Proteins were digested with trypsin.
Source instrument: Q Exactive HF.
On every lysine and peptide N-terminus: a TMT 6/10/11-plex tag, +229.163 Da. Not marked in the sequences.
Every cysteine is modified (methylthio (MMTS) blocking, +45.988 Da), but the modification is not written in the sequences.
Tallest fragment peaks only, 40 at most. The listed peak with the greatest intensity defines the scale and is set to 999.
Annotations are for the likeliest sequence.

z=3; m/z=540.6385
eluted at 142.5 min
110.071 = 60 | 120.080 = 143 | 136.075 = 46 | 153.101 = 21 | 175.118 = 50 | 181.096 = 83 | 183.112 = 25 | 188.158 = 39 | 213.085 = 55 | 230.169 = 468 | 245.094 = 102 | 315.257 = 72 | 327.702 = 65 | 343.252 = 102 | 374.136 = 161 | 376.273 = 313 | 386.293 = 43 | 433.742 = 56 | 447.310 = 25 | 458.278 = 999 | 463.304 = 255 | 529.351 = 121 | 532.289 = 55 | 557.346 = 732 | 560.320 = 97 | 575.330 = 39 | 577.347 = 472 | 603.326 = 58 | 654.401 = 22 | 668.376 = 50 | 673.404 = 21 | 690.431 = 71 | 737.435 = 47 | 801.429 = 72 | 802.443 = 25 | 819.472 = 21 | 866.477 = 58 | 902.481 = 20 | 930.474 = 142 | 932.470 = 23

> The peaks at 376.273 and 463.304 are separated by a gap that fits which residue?
With a residue mass of 87.032, serine (S) matches the gap of 87.031.

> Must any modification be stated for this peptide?
Yes, as follows: oxidation on M5.

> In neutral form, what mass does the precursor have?
1618.894 Da. Working: subtract the proton mass 1.00728 from the m/z, then multiply by 3.

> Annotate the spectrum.
376.273 [y1], 463.304 [y2], 577.347 [y3], 690.431 [y4], 819.472 [y5], 343.252 [b1], 458.278 [b2], 557.346 [b3], 654.401 [b4], 801.429 [b5], 930.474 [b6], 560.320 [y3-NH3], 673.404 [y4-NH3], 802.443 [y5-NH3], 737.435 [b5-CH4SO], 866.477 [b6-CH4SO], 315.257 [a1], 529.351 [a3], 902.481 [a6], 245.094 [int PM[Oxidation]], 374.136 [int PM[Oxidation]E], 230.169 [cleaved tag]

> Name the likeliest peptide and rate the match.
#1 LDVPM[Oxidation]ELNSK	near certain, 99%

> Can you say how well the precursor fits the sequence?
The expected m/z is 540.6408, making the error -4.3 ppm.